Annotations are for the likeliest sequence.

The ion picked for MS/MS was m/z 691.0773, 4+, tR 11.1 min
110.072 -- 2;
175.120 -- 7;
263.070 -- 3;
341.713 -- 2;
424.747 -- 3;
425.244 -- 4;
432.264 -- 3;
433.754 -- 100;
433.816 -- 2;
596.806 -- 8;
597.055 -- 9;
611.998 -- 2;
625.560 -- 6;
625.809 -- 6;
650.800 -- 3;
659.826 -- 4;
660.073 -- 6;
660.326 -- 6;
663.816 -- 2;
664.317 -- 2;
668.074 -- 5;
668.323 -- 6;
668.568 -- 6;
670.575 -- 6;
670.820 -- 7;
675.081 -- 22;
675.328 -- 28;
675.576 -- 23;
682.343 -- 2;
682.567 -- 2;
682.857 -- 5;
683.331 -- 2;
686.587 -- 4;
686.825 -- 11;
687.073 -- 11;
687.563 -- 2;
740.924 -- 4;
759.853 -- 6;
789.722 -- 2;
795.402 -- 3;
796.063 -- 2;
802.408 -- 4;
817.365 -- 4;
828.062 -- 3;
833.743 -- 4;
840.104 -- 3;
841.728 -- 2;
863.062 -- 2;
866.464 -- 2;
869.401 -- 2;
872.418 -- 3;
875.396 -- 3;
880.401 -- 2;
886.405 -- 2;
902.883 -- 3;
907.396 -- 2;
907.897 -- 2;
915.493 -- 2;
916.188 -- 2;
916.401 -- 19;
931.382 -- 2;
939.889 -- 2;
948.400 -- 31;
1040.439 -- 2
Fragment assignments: 175.120 is y1; 432.264 is y3; 341.713 is y5²⁺; 433.754 is y7²⁺; 611.998 is y16³⁺; 795.402 is y21³⁺; 596.806 is y21⁴⁺; 833.743 is y22³⁺; 625.560 is y22⁴⁺; 263.070 is b2; 948.400 is b17²⁺; 1040.439 is b19²⁺; 863.062 is b23³⁺; 424.747 is y7-H2O²⁺; 425.244 is y7-NH3²⁺; 939.889 is b17-NH3²⁺; 675.081 is parent-CH4SO⁴⁺; 686.825 is parent-NH3⁴⁺; 110.072 is imm(H); 597.055 is y21⁴⁺ iso1; 625.809 is y22⁴⁺ iso1; 675.328 is parent-CH4SO⁴⁺ iso1; 675.576 is parent-CH4SO⁴⁺ iso2; 687.073 is parent-NH3⁴⁺ iso1
Sequence: M[+15.9949]DDGSNYEGRGTERPVDPSHLTRR
Assignment confidence: probable, 90%
Elemental formula: C111H177N39O42S | Monoisotopic mass: 2760.2634 Da | Backbone bonds with an ion: 7 of 23 | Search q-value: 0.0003 | From protein: G5 domain protein (DEACI_0788, A0A8S0VYA3) | Species: Acididesulfobacillus acetoxydans | Neutral mass: 2760.280 Da

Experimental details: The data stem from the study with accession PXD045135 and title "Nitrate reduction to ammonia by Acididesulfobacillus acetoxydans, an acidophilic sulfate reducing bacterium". Origin (species): Acididesulfobacillus acetoxydans. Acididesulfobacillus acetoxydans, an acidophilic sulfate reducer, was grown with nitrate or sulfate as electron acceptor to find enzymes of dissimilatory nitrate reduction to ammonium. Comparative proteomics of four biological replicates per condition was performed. Experimental condition: strain: DSM 29876; material: cells; medium: anoxic basal medium with glycerol and yeast extract; time: mid-exponential phase; treatment: sulfate as electron acceptor (20 mM sulfate). The proteins were cleaved with trypsin. Mass spectrometer Orbitrap Exploris 480, fragmentation HCD.